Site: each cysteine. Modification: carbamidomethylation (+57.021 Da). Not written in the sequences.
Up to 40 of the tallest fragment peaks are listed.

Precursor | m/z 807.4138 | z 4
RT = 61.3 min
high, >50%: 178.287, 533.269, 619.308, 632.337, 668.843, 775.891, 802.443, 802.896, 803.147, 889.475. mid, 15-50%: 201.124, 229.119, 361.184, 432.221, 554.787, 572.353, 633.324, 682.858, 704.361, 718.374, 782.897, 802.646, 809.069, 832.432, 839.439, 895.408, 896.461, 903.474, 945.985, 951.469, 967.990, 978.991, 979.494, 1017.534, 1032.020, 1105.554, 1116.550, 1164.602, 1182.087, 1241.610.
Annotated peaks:
m/z 361.184: y3 +GER
m/z 432.221: y4 +A
m/z 533.269: y5 +T
m/z 632.337: y6 +V
m/z 802.443: y8 +GL
m/z 889.475: y9 +S
m/z 1017.534: y10 +Q
m/z 1164.602: y11 +F
m/z 945.985: y17^2
m/z 554.787: b10^2
m/z 619.308: b11^2 +E
m/z 668.843: b12^2 +V
m/z 704.361: b13^2 +A
m/z 775.891: b14^2 +E(+14.02)
m/z 832.432: b15^2 +I
m/z 896.461: b16^2 +Q
m/z 967.990: b17^2 +E(+14.02)
m/z 1032.020: b18^2 +Q
m/z 1105.554: b19^2 +F
m/z 809.069: b21^3 +QS
m/z 1241.610: b22^2 +G
m/z 201.124: internal-IS
m/z 229.119: internal-EV
Assignment: KHEIISEAEAEVAE(+14.02)IQE(+14.02)QFQSGLVTAGER [85%]
Modifications: methylation on E14 and methylation on E17
Elemental formula: C139H224N38O50
Calculated mass: 3225.6154 Da
Backbone bonds with an ion: 17 of 28
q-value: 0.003
From protein: DNA-directed RNA polymerase subunit beta' (rpoC, P0A8T8)
Position in protein: 650-678
Taxon: Escherichia coli
Precursor neutral mass: 3225.626 Da
Residues the ladder does not order: K1-A10, G27-R29

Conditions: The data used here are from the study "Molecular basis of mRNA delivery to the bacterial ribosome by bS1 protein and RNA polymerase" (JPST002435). The sample is from Escherichia coli. Cleavage enzyme: trypsin. Acquisition details: instrument Orbitrap Fusion Lumos, fragmentation HCD.